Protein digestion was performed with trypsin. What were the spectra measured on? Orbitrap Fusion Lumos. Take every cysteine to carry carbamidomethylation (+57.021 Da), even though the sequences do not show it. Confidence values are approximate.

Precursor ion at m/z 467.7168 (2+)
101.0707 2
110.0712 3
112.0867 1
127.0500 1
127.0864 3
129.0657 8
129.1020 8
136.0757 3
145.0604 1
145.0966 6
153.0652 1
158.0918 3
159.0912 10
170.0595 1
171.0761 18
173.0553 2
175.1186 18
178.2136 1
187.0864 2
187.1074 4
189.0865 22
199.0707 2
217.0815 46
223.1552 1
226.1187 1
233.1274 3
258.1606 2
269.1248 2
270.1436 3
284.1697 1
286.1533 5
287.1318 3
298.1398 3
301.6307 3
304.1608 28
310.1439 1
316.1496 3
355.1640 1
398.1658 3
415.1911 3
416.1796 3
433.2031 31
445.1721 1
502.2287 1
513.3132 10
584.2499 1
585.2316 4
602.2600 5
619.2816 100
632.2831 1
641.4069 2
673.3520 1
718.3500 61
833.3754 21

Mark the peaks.
112.0867	imm. R-NH3
158.0918	y1-NH3+
159.0912	imm. W
175.1186	y1+
189.0865	a2+
199.0707	b2-H2O+
217.0815	b2+
286.1533	y2-H2O+
287.1318	y2-NH3+
298.1398	b3-H2O+
301.6307	y4-NH3++
304.1608	y2+
310.1439	y4++
316.1496	b3+
415.1911	y3-H2O+
416.1796	y3-NH3+
433.2031	y3+
445.1721	int WEE
502.2287	b4+
602.2600	y4-NH3+
619.2816	y4+
718.3500	y5+
833.3754	y6+

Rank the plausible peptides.
TDVWEER
Confidence: very high
Competing matches: none

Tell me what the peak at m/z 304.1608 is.
Assignment for m/z 304.1608: y2+, i.e. the last 2 residues (ER), charge 1+.

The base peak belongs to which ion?
Assignment for m/z 619.2816: y4+, i.e. the last 4 residues (WEER), charge 1+.

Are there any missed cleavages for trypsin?
Missed cleavages: none.

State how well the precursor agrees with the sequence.
The m/z should be 467.7169 in theory, so the error is -0.2 ppm.